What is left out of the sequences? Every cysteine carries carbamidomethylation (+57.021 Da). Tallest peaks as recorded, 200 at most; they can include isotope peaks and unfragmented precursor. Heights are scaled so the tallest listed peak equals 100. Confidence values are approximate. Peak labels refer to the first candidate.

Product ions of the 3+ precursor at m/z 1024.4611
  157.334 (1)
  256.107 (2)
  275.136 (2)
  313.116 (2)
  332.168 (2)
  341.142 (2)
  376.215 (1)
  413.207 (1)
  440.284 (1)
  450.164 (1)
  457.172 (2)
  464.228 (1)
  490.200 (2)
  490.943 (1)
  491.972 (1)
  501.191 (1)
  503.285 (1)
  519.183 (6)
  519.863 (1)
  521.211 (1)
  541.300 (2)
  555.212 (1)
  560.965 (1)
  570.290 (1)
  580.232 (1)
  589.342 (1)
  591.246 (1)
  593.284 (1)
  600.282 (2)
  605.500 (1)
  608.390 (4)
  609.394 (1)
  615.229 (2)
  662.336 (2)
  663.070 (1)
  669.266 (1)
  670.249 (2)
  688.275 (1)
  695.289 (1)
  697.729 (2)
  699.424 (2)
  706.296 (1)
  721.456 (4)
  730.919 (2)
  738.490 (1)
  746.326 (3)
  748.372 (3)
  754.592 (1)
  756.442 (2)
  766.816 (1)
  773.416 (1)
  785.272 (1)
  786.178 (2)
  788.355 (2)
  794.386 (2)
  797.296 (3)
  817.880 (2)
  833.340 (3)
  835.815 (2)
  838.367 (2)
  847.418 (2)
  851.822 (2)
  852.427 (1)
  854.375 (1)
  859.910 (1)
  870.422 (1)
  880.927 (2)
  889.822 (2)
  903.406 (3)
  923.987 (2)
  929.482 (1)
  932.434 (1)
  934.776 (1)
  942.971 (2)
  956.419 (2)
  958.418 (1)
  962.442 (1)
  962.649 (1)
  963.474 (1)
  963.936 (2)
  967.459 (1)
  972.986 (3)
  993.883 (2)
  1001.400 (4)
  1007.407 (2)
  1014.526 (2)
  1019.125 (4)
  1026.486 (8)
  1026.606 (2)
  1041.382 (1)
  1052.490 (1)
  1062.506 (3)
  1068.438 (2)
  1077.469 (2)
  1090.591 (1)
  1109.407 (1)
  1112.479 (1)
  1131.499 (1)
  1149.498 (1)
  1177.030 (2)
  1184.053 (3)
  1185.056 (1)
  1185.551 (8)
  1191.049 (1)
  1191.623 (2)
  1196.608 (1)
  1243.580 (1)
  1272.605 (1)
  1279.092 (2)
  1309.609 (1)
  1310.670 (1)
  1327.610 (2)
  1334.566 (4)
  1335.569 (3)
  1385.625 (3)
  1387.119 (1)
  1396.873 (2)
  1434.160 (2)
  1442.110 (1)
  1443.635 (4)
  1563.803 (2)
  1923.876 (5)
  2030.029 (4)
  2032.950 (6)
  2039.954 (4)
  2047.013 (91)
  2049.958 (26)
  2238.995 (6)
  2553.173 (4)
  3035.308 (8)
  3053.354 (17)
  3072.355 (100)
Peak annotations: y8 = 748.37, y15++ = 788.36, y18++ +GAG = 880.93, y19 +Y = 1923.88, y19++ = 962.44, y21++ +SL = 1062.51, y22 +D = 2239.00, y23++ +Q = 1184.05, y24 +W = 2553.17, b7 = 833.34, b5-H2O = 501.19, a3 = 275.14
Interpretation: STNTDWQDSLYGAGEM[Oxidation]ISHDVSVAGGTEK
Estimated confidence: high, 90%
Mods: oxidation on M16
Taxon: Flavobacterium johnsoniae

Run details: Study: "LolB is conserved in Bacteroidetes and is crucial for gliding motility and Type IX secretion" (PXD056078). The specimen is from Flavobacterium johnsoniae. The protease used was trypsin. Source instrument: timsTOF Pro.